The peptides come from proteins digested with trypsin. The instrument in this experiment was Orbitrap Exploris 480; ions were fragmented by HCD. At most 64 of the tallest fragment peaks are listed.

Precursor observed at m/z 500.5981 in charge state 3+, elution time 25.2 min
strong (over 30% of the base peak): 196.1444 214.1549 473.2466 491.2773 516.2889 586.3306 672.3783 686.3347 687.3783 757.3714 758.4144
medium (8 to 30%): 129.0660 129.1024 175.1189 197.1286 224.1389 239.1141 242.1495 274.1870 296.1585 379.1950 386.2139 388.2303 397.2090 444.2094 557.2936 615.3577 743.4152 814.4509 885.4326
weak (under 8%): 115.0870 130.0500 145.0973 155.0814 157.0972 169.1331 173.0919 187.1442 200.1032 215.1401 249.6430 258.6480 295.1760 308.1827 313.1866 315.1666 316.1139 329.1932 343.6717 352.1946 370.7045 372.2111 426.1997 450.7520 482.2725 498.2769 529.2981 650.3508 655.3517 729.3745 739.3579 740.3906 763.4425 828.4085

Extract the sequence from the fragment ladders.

The precursor ion at m/z 500.5981 carries charge 3+, so its neutral mass is 1498.772 Da.

y ladder as read from the C-terminus, with water plus a proton (19.018) as the base:
y1 175.1189: +156.1011 = R
y2 274.1870: +99.0681 = V
y3 388.2303: +114.0433 = N
y4 516.2889: +128.0586 = Q
y5 615.3577: +99.0688 = V
y6 672.3783: +57.0206 = G
y7 743.4152: +71.0369 = A
y8 814.4509: +71.0357 = A
Going from the last y ion to the whole peptide (MH+): 685.33 = a stretch of undetermined residues

In the b series, reading runs from the N-terminus and begins at a proton (1.007):
b? 315.1666: +314.1593 = tentatively K + W, order unknown
b? 444.2094: +129.0428 = E
b? 557.2936: +113.0842 = L/I
b? 686.3347: +129.0411 = E
b? 757.3714: +71.0367 = A
b? 828.4085: +71.0371 = A
b? 885.4326: +57.0241 = G

From these steps alone: (314.1593 Da)ELEAAGVQNVR. Leu and Ile weigh the same, so both are written L.

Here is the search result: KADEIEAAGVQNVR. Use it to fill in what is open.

314.1593 Da is KAD, whose residues add up to 314.159.
Its calculated mass is 1498.774 Da, and the precursor gives 1498.772.

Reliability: very strong
Fragment ions: y1 175.1189 | y2 274.1870 | y3 388.2303 | y4 516.2889 | y4(2+) 258.6480 | y5 615.3577 | y5(2+) 308.1827 | y6 672.3783 | y7 743.4152 | y7(2+) 372.2111 | y8 814.4509 | b3 315.1666 | b4 444.2094 | b5 557.2936 | b6 686.3347 | b6(2+) 343.6717 | b7 757.3714 | b8 828.4085 | b9 885.4326 | y4-H2O 498.2769 | y6-NH3 655.3517 | b4-H2O 426.1997 | b7-H2O 739.3579 | a5 529.2981 | a7 729.3745 | AG internal 129.0660 | GV-CO internal 129.1024 | GV internal 157.0972 | AAG internal 200.1032 | ADE internal 316.1139
Further peaks fit a co-eluting peptide: QIATLSGPGR [z=2] - b2 242.1495 | b3 313.1866 | y3 329.1932 | y4 386.2139 | y5 473.2466 | y6 586.3306 | y7 687.3783 | y8 758.4144